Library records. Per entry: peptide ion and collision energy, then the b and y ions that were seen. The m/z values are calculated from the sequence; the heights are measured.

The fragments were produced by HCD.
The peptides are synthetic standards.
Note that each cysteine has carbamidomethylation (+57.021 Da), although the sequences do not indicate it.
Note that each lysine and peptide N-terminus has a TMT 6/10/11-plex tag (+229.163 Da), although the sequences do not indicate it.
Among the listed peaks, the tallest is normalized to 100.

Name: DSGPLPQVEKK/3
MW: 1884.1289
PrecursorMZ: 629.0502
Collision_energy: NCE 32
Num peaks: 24
345.197 28 b1
367.270 29 y2^2
376.276 20 y1
431.792 10 y3^2
432.229 13 b2
481.326 13 y4^2
489.251 25 b3
586.303 5 b4
593.882 100 y6^2
650.424 3 y7^2
698.950 15 y8^2
699.387 68 b5
727.461 21 y9^2
733.534 10 y2
755.438 21 b10^2
770.977 40 y10^2
862.576 19 y3
924.499 12 b7
961.645 12 y4
1023.567 3 b8
1089.703 3 y5
1152.610 8 b9
1186.756 19 y6
1299.840 2 y7

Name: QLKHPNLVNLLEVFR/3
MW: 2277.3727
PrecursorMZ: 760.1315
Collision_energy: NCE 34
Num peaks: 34
120.081 11 immonium F
175.119 34 y1
322.187 6 y2
358.229 27 b1
414.789 38 b3^2
421.256 24 y3
471.313 16 b2
483.318 98 b4^2
531.845 4 b5^2
550.298 10 y4
588.866 46 b6^2
645.408 28 b7^2
657.382 7 y11^2
663.382 15 y5
694.943 20 b8^2
725.912 3 y12^2
751.964 38 b9^2
776.466 13 y6
808.506 37 b10^2
828.571 26 b3
865.048 10 b11^2
890.509 46 y7
904.541 8 y13^2
929.569 23 b12^2
961.083 11 y14^2
965.630 27 b4
979.104 5 b13^2
989.578 36 y8
1052.638 10 b14^2
1102.662 24 y9
1216.705 19 y10
1289.809 2 b7
1313.758 100 y11
1450.817 20 y12

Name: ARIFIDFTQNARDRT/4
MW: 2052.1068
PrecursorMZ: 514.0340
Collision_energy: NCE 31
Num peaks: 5
473.290 100 b6^2
546.824 25 b7^2
554.778 75 y9^2
593.323 25 b13^3
612.292 50 y10^2

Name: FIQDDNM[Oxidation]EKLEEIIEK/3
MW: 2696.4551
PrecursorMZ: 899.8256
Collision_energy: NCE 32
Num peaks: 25
376.276 100 y1
377.239 37 b1
490.323 31 b2
505.318 35 y2
618.402 44 y3
730.460 28 y8^2
731.486 25 y4
733.408 45 b4
794.982 15 y9^2
798.411 24 b9^2
848.435 57 b5
854.953 11 b10^2
860.529 25 y5
868.499 33 y10^2
919.474 20 b11^2
925.521 34 y11^2
983.034 27 y12^2
983.995 26 b12^2
989.572 25 y6
1040.548 22 y13^2
1097.079 8 b14^2
1102.656 19 y7
1104.577 13 y14^2
1161.119 22 y15^2
1161.601 24 b15^2

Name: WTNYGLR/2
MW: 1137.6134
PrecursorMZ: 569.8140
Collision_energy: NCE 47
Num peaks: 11
175.119 100 y1
288.203 5 y2
345.224 10 y3
416.250 27 b1
508.288 8 y4
517.297 21 b2
622.331 7 y5
631.340 46 b3
723.378 11 y6
794.403 8 b4
851.425 10 b5

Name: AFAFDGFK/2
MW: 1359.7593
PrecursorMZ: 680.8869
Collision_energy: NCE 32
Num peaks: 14
301.207 41 b1
376.276 23 y1
448.276 29 b2
519.313 26 b3
523.344 6 y2
580.366 100 y3
666.381 16 b4
695.393 20 y4
781.408 82 b5
838.430 7 b6
842.461 27 y5
913.498 26 y6
985.498 10 b7
1060.567 31 y7

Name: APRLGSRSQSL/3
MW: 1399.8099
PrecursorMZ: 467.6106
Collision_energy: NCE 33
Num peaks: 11
132.102 76 y1
219.134 69 y2
277.684 100 b3^2
301.207 79 b1
406.253 7 b6^2
527.820 72 b8^2
550.812 38 y10^2
591.849 7 b9^2
677.358 7 y6
734.379 59 y7
847.463 45 y8

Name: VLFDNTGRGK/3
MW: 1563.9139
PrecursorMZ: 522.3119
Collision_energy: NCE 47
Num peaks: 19
295.203 2 y3^2
323.714 7 y4^2
329.239 100 b1
374.237 5 y5^2
376.276 23 y1
431.259 46 y6^2
433.297 93 y2
442.323 87 b2
488.772 2 y7^2
562.307 6 y8^2
566.819 1 b8^2
589.391 24 b3
618.849 14 y9^2
704.418 76 b4
818.461 10 b5
861.510 5 y6
976.530 6 b7
1123.606 4 y8
1236.690 6 y9

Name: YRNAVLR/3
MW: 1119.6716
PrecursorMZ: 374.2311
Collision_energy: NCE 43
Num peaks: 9
175.119 100 y1
275.171 17 b2^2
288.203 33 y2
332.192 30 b3^2
367.711 22 b4^2
387.271 23 y3
417.245 10 b5^2
458.309 25 y4
572.352 23 y5

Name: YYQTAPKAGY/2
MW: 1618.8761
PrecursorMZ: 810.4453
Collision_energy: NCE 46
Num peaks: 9
393.234 100 b1
556.297 66 b2
667.398 13 y4
684.355 70 b3
764.450 57 y5
785.403 38 b4
835.488 9 y6
856.440 16 b5
936.535 4 y7

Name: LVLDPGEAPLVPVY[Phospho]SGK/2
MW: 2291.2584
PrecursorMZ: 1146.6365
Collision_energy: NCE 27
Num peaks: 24
343.254 6 b1
376.276 3 y1
433.297 3 y2
442.323 10 b2
520.329 2 y3
555.407 11 b3
670.434 100 b4
763.359 4 y4
767.486 2 b5
811.923 3 y13^2
824.508 1 b6
953.551 10 b7
959.480 47 y6
1024.588 20 b8
1058.548 7 y7
1171.633 1 y8
1234.724 5 b10
1268.685 18 y9
1333.793 24 b11
1339.722 6 y10
1525.786 2 y12
1622.839 32 y13
1737.866 1 y14
1850.950 1 y15

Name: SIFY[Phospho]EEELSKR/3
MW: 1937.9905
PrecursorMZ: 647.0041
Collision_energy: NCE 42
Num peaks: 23
175.119 86 y1
266.692 4 y2^2
310.208 17 y3^2
317.202 83 b1
366.750 69 y4^2
430.286 78 b2
431.271 57 y5^2
495.793 35 y6^2
560.314 4 y7^2
577.355 100 b3
619.409 14 y3
681.829 4 y8^2
732.493 8 y4
755.363 21 y9^2
811.905 11 y10^2
820.384 33 b4
861.536 10 y5
882.947 16 b10^2
949.427 26 b5
990.578 8 y6
1078.470 18 b6
1119.621 12 y7
1207.512 18 b7

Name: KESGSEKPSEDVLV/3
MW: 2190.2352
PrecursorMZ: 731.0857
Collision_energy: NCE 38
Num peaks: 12
118.086 7 y1
231.170 36 y2
294.218 7 b1^2
358.739 21 b2^2
402.255 7 b3^2
474.282 7 b5^2
538.803 21 b6^2
587.428 7 b1
717.432 36 b7^2
931.509 100 b11^2
981.043 14 b12^2
1076.599 7 b6